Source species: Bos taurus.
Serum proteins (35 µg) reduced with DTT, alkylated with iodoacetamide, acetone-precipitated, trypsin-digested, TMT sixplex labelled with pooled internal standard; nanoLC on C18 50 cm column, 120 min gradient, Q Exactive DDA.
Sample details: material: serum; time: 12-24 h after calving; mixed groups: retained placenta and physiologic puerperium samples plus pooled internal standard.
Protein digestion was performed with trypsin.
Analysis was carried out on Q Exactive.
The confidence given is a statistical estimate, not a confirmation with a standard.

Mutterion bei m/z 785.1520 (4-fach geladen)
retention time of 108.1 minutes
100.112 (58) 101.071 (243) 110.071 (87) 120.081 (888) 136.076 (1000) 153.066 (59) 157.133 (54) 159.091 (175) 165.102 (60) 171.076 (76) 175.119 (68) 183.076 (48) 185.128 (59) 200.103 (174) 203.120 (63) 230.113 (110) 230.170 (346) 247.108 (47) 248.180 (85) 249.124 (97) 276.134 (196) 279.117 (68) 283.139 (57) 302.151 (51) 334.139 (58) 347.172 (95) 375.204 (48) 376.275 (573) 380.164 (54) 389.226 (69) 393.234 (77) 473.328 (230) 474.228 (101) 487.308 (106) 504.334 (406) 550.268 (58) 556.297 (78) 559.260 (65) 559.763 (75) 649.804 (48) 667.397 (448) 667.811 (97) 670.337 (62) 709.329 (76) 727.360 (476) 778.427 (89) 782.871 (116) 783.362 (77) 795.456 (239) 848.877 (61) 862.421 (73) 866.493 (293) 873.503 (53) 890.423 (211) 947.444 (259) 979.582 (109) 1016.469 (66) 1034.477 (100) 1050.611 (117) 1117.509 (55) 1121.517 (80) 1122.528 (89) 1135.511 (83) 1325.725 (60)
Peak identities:
- 376.275: y1
- 504.334: y2
- 667.397: y3
- 795.456: y4
- 866.493: y5
- 979.582: y6
- 1050.611: y7
- 778.427: y11++
- 393.234: b1
- 556.297: b2
- 670.337: b4
- 727.360: b5
- 890.423: b6
- 947.444: b7
- 1034.477: b8
- 487.308: y2-NH3
- 1016.469: b8-H2O
- 1117.509: b9-H2O
- 157.133: int AL-CO
- 185.128: int AL
- 200.103: int QA
- 230.113: int TQ
- 249.124: int TF
- 276.134: int FQ
- 279.117: int FM
- 347.172: int FQA
- 375.204: int VFQ
- 380.164: int TFM
- 101.071: immonium Q
- 120.081: immonium F
- 136.076: immonium Y
- 230.170: tag ion
Sequence: [TMT6plex]-YYGGGYGSTQATFMVFQALAQYQK[TMT6plex]
Confidence: 0.99
Chemical formula: C140[13C]8H215N31[15N]2O40S; Theoretical neutral mass: 3136.5734 Da; Order taken from the database: T9-F13, M14-Q17